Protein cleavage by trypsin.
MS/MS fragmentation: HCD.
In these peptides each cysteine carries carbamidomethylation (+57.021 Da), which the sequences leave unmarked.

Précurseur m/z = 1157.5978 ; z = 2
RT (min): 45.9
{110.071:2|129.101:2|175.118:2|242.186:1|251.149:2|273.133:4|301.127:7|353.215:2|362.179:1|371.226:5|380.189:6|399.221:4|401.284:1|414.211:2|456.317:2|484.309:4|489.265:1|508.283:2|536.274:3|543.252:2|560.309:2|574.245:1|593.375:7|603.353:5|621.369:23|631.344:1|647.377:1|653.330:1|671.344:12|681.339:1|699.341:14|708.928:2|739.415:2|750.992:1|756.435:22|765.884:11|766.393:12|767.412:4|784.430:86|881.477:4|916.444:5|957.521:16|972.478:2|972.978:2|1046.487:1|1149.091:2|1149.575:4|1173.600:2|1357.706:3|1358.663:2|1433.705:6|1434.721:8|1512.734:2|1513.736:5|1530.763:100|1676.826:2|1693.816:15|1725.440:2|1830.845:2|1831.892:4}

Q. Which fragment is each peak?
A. 175.118 is y1 +R, 401.284 is y3 +LL, 957.521 is y7, 1173.600 is y9 +TD, 1433.705 is y11 +PY, 1530.763 is y12 +P, 765.884 is y12++, 1693.816 is y13 +Y, 972.478 is y15++ +IH, 242.186 is b2 +LK, 371.226 is b3 +E, 484.309 is b4 +I, 621.369 is b5 +H, 784.430 is b6 +Y, 881.477 is b7 +P, 1512.734 is y12-H2O, 1513.736 is y12-NH3, 353.215 is b3-H2O, 603.353 is b5-H2O, 767.412 is b6-NH3, 456.317 is a4, 593.375 is a5, 756.435 is a6, 1149.091 is prec-NH3++, 251.149 is IH internal, 273.133 is HY-CO internal, 301.127 is HY internal, 362.179 is EIH-H2O internal, 380.189 is EIH internal, 414.211 is IHY internal, 508.283 is KEIH internal, 543.252 is EIHY internal, 574.245 is PPYTD internal, 110.071 is immonium H, 766.393 is y12++ M+1, 972.978 is y15++ M+1

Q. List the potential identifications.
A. LKEIHYPPYTDWNQQLLR
Assignment confidence: 0.99

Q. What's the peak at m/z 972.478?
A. m/z 972.478: y15++, the last 15 residues (IHYPPYTDWNQQLLR), charge 2+.

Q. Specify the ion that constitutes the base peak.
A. m/z 1530.763 corresponds to y12, i.e. the last 12 residues (PPYTDWNQQLLR), charge 1+.

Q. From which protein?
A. Aldehyde dehydrogenase family 3 member B2 (ALDH3B2, P48448), residues 357 to 374.